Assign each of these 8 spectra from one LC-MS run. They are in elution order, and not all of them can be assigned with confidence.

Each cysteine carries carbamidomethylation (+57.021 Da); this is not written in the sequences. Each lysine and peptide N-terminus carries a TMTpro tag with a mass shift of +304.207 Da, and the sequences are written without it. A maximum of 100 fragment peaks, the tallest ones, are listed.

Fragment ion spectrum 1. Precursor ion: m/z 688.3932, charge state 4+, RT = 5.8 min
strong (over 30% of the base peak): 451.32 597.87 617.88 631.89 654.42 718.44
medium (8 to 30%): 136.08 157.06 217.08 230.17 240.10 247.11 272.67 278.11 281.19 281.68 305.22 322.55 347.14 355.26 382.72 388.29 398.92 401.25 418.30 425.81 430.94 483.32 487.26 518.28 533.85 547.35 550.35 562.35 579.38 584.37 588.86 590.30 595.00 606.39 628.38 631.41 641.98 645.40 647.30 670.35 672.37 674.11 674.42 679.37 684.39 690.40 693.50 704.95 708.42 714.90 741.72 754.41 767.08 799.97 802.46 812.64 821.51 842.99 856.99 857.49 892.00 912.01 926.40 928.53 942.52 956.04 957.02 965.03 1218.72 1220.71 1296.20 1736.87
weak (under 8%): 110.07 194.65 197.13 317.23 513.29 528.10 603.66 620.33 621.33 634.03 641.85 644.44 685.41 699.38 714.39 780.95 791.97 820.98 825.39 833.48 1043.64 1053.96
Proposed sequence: KVEQTIQYNSELEQK selected as M+1
P(correct): 99%
Modified residues: only the fixed ones
Bonds covered: 11 of 14
Organism: Homo sapiens
Assigned peaks:
mz,ion
451.32,y1 +K
579.38,y2 +Q
708.42,y3 +E
821.51,y4 +L
483.32,b3(2+) +KVE
547.35,b4(2+) +Q
597.87,b5(2+) +T
654.42,b6(2+) +I
718.44,b7(2+) +Q
799.97,b8(2+) +Y
856.99,b9(2+) +N
965.03,b11(2+) +SE
562.35,y2-NH3
281.68,y2-NH3(2+)
690.40,y3-H2O
588.86,b5-H2O(2+)
645.40,b6-H2O(2+)
892.00,b10-NH3(2+)
956.04,b11-H2O(2+)
136.08,immonium Y
857.49,b9(2+) 13C

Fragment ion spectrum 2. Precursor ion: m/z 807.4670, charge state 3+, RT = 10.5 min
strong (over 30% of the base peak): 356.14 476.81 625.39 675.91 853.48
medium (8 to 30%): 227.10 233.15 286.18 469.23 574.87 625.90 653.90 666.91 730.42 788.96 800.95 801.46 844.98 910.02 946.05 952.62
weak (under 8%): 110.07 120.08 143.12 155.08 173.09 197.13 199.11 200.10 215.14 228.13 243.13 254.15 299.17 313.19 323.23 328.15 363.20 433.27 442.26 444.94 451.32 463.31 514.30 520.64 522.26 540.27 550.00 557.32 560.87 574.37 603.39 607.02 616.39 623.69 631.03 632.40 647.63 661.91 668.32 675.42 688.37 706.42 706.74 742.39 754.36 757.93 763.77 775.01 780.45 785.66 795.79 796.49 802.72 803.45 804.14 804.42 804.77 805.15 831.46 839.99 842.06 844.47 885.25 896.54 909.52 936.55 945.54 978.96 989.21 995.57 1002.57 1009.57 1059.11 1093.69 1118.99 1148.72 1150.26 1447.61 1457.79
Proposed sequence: QSKPVTTPEEIAQVATI
P(correct): 99%
Modified residues: only the fixed ones
Bonds covered: 12 of 16
Organism: Homo sapiens
Cleavage: one end was not made by the enzyme
Assigned peaks:
mz,ion
233.15,y2 +TI
844.47,y8
433.27,b1 +Q
476.81,b3(2+) +SK
1148.72,b5 +PV
574.87,b5(2+)
625.39,b6(2+) +T
675.91,b7(2+) +T
788.96,b9(2+) +PE
853.48,b10(2+) +E
910.02,b11(2+) +I
945.54,b12(2+) +A
1009.57,b13(2+) +Q
1059.11,b14(2+) +V
215.14,y2-H2O
286.18,y3-H2O
616.39,b6-H2O(2+)
666.91,b7-H2O(2+)
780.45,b9-NH3(2+)
936.55,b12-H2O(2+)
801.46,precursor-H2O(3+)
155.08,int. AT-H2O
173.09,int. AT
197.13,int. PV
199.11,int. TP
200.10,int. AQ
227.10,int. PE
228.13,int. QV
243.13,int. EI
299.17,int. AQV
313.19,int. IAQ
328.15,int. TPE
356.14,int. PEE
469.23,int. PEEI
540.27,int. PEEIA
668.32,int. PEEIAQ

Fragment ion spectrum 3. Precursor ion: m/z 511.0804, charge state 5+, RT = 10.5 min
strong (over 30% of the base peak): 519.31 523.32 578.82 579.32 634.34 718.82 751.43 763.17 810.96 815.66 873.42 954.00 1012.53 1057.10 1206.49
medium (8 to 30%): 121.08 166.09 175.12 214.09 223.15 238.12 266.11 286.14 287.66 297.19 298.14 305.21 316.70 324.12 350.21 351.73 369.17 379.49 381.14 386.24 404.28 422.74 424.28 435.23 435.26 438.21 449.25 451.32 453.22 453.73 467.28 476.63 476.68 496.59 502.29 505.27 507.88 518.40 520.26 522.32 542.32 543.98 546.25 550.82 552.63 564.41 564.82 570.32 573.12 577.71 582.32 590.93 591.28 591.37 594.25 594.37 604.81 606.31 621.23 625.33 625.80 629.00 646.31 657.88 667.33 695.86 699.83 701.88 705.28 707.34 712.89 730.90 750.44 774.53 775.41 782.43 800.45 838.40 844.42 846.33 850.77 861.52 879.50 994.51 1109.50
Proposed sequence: VDIN(-nh3)APDVGVQGPDWHLK
P(correct): 40%
Could also be: something unlisted (60%)
Assigned peaks:
mz,ion
451.32,y1 +K
564.41,y2 +L
578.82,y7(2+)
404.28,b1 +V
519.31,b2 +D
800.45,b5 +IN(-nh3)A
1012.53,b7 +PD
994.51,b16(2+)
570.32,y7-NH3(2+)
634.34,y8-NH3(2+)
782.43,b5-H2O
879.50,b6-H2O
305.21,tag ion

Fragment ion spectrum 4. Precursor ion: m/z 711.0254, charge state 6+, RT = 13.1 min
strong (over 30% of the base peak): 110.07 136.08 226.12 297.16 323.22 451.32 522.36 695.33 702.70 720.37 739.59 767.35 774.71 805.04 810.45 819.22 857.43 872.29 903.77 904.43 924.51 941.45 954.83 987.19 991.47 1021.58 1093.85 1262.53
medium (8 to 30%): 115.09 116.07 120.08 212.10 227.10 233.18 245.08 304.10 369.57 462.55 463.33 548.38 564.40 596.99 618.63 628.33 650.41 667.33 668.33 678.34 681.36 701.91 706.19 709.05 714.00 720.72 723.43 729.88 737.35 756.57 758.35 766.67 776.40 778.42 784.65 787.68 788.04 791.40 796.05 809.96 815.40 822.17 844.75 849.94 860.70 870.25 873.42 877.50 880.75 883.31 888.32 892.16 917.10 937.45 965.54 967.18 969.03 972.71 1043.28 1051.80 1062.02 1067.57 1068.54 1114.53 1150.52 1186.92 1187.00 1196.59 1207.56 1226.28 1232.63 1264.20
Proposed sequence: AIVDCGFEHPSEVQHECIPQAILGMDVLCQAK selected as M+1
P(correct): 80%
Could also be: something unlisted (20%)
Assigned peaks:
mz,ion
451.32,y1 +K
522.36,y2 +A
650.41,y3 +Q
810.45,y4 +C
924.51,y14(2+)
1196.59,b8
667.33,b9(2+) +H
873.42,b13(2+)
937.45,b14(2+) +Q
714.00,b16(3+) +HE
1150.52,b17(2+) +C
767.35,b17(3+)
805.04,b18(3+) +I
903.77,b21(3+) +PQA
941.45,b22(3+) +I
297.16,int. PQA
110.07,immonium H
120.08,immonium F

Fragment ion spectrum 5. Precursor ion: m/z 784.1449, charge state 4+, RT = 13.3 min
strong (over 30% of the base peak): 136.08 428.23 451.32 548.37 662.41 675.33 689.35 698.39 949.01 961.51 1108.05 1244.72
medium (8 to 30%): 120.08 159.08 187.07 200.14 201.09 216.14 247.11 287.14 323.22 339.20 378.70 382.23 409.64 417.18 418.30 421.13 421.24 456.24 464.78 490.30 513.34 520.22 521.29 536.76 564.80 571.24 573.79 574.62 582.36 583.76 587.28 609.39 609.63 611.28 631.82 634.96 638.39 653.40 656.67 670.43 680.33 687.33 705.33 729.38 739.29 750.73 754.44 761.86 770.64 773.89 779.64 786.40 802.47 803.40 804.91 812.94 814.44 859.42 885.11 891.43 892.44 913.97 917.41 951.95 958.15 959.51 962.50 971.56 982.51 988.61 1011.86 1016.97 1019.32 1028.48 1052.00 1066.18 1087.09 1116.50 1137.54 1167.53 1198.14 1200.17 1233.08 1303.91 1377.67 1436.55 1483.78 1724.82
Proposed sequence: GSIHDFPGFDPNQDAEALYTAMK selected as M+1
P(correct): 90%
Modified residues: only the fixed ones
Bonds covered: 10 of 22
Organism: Homo sapiens
Assigned peaks:
mz,ion
451.32,y1 +K
582.36,y2 +M
653.40,y3 +A
754.44,y4 +T
814.44,b5
961.51,b6 +F
631.82,b9(2+) +PGF
1377.67,b10 +D
689.35,b10(2+)
951.95,b15(2+)
1052.00,b17(2+) +EA
680.33,b10-H2O(2+)
779.64,precursor-NH3(4+)
417.18,int. DFPG
120.08,immonium F
136.08,immonium Y

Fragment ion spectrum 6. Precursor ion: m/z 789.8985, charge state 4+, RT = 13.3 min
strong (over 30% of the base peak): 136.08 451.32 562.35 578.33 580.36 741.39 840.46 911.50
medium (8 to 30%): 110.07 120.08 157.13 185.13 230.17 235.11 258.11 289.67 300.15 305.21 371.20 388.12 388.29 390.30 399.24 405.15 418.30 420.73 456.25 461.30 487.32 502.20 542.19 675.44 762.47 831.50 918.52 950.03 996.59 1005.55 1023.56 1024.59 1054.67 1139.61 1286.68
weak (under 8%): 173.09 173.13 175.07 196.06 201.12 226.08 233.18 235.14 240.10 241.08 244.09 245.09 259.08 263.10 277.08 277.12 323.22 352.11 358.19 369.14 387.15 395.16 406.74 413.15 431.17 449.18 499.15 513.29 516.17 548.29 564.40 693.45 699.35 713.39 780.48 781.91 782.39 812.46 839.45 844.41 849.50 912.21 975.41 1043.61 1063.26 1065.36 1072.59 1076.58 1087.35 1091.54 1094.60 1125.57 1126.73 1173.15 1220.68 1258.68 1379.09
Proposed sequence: no reliable match

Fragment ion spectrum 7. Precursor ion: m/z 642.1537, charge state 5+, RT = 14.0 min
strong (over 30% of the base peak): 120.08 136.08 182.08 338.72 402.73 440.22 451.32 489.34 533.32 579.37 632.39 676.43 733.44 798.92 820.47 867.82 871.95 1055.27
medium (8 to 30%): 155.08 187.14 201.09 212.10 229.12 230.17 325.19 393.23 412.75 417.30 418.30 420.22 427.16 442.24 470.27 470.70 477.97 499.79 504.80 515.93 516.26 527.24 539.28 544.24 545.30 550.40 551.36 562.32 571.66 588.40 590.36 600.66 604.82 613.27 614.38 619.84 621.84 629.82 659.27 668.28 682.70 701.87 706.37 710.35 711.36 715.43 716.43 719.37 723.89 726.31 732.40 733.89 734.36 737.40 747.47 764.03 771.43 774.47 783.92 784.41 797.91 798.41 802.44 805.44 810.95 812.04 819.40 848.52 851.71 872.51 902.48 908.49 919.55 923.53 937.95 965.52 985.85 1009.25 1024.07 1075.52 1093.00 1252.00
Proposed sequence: VEVTSPNLDVSLPSMEVDIQAPGAK selected as M+2
P(correct): 90%
Modified residues: only the fixed ones
Bonds covered: 8 of 24
Organism: Homo sapiens
Assigned peaks:
mz,ion
451.32,y1 +K
579.37,y3 +GA
676.43,y4 +P
338.72,y4(2+)
747.47,y5 +A
533.32,b2 +VE
632.39,b3 +V
733.44,b4 +T
820.47,b5 +S
614.38,b3-H2O
715.43,b4-H2O
325.19,int. PNL
440.22,int. PNLD
539.28,int. PNLDV
544.24,int. PSMEV
659.27,int. PSMEVD
716.43,b4-H2O 13C

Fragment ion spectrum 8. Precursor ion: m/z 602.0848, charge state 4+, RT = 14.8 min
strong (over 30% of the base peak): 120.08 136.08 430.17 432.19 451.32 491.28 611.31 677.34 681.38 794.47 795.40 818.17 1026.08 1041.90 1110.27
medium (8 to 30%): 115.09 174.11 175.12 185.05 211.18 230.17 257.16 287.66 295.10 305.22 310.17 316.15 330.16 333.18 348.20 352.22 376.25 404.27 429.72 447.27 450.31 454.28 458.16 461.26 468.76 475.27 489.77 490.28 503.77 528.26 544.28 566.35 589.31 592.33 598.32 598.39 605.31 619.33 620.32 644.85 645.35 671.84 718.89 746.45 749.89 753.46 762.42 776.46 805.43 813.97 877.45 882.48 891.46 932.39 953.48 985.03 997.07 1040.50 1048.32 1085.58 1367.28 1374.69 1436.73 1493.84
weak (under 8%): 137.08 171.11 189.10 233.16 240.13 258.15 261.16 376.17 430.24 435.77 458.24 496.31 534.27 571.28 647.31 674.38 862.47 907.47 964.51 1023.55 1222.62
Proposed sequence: ADEGISFRGLFIIDDK selected as M+1
P(correct): 90%
Modified residues: only the fixed ones
Bonds covered: 11 of 15
Organism: Homo sapiens
Assigned peaks:
mz,ion
451.32,y1 +K
566.35,y2 +D
681.38,y3 +D
794.47,y4 +I
454.28,y5(2+) +I
376.25,b1 +A
491.28,b2 +D
620.32,b3 +E
677.34,b4 +G
877.45,b6 +IS
619.33,b9(2+) +FRG
776.46,y4-H2O
592.33,a3
240.13,int. GIS-H2O
258.15,int. GIS
120.08,immonium F
305.22,tag ion

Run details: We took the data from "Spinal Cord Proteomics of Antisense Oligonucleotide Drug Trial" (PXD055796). The specimen is from Homo sapiens. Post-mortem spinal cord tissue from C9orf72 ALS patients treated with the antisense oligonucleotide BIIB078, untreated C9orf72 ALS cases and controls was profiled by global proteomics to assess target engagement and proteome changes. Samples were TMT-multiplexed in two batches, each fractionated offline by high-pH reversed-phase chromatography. Conditions of this sample: run type: fraction series; material: spinal cord tissue; extract: high-pH reversed-phase peptide fraction; fraction: 86. Protease: trypsin. MS instrument: Orbitrap Astral | fragmentation: HCD.